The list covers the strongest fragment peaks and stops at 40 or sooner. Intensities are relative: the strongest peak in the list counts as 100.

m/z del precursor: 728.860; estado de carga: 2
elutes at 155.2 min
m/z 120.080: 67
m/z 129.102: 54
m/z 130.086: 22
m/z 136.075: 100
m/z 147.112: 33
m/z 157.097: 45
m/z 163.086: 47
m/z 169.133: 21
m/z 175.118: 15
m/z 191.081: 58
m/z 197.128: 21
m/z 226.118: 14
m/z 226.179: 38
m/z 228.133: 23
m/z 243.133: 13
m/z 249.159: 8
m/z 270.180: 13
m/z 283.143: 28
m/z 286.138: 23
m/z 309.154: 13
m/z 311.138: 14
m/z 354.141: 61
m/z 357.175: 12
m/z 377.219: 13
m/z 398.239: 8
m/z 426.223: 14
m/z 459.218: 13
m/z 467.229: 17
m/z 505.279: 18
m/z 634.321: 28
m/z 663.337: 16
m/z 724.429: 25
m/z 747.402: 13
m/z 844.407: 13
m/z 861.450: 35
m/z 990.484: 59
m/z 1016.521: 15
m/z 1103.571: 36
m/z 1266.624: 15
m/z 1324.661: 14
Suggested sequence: [Carbamyl]-FYLENLEQMVK (prob. 99%)
Modifications: carbamylation on the N-terminus; Elemental formula: C66H101N15O20S; Theoretical neutral mass: 1455.7068 Da; Matched intensity: 69%; Backbone bonds with an ion: 9 of 10; Species: Homo sapiens; Measured neutral mass: 1455.705 Da
Peaks accounted for: 120.08 = immonium F, 129.10 = y1-H2O, 130.09 = y1-NH3, 136.08 = immonium Y, 147.11 = y1, 163.09 = a1, 191.08 = b1, 228.13 = int. NL, 243.13 = int. LE, 309.15 = y5-NH3++, 354.14 = b2, 357.18 = int. LEN, 377.22 = y3, 467.23 = b3, 505.28 = y4, 634.32 = y5, 747.40 = y6, 844.41 = y7-NH3, 861.45 = y7, 990.48 = y8, 1103.57 = y9, 1266.62 = y10

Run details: The biological material was derived from Homo sapiens. The sample: run type: fraction series; strain: HEK293; material: cells; dose: 1 mg peptide; fraction: 01. The enzyme used for digestion was trypsin. Note that fragmentation was by HCD.